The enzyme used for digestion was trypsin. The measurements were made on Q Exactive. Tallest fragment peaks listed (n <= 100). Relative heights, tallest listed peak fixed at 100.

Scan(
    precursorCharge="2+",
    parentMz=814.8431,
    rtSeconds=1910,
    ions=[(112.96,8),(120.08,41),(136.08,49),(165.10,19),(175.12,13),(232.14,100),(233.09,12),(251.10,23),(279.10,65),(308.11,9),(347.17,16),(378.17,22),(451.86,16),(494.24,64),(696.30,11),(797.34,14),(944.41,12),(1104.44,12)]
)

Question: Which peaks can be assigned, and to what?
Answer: 120.08 = imm F | 136.08 = imm Y | 175.12 = y1 | 232.14 = y2 | 251.10 = a2 | 279.10 = b2 | 308.11 = int. FC(+57.02) | 347.17 = y3 | 378.17 = b3 | 494.24 = y4 | 696.30 = y6 | 797.34 = y7 | 944.41 = y8 | 1104.44 = y9

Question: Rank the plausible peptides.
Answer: YDVFC(+57.02)FTSN(+0.98)FN(+0.98)GR
Match probability: 98%

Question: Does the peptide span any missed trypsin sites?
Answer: The peptide contains none.

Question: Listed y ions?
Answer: y1, y2, y3, y4, y6, y7, y8 and y9.

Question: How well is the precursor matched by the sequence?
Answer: Error +6.3 ppm vs. calculated m/z 814.8379.

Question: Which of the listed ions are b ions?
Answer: b2 and b3.